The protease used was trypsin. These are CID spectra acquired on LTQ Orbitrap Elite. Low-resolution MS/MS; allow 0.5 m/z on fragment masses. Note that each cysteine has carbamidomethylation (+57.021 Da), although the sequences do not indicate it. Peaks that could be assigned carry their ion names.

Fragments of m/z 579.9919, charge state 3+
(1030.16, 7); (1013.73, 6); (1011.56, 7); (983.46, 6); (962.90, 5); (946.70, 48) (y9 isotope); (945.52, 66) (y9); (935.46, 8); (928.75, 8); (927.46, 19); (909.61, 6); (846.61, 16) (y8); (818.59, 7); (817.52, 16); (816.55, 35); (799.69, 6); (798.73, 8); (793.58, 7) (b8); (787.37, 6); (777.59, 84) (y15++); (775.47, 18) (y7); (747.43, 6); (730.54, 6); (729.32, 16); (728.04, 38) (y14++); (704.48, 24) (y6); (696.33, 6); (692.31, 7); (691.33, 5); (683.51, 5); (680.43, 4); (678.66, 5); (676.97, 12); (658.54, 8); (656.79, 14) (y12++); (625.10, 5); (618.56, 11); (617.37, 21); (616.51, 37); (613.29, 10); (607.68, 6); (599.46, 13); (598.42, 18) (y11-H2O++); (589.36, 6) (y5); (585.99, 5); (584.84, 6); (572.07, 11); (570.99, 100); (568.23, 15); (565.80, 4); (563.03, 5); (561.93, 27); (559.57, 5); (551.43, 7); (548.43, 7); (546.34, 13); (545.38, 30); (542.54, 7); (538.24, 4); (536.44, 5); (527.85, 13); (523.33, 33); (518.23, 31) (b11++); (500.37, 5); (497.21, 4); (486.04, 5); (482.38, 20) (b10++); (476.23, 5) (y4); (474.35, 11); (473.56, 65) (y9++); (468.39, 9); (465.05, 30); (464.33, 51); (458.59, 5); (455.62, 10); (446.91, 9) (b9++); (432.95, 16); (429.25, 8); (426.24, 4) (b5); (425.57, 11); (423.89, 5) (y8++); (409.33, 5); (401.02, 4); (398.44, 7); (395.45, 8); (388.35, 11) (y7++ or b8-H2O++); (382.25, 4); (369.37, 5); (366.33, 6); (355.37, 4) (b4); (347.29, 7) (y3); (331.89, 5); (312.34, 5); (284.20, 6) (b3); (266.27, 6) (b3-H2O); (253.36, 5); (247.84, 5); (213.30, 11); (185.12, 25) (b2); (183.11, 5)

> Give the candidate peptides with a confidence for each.
- ALVAAVHMVAADLETVK | 0.99

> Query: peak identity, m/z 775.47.
The ion observed at m/z 775.47 is y7. It represents the last 7 residues (ADLETVK), charge 1+.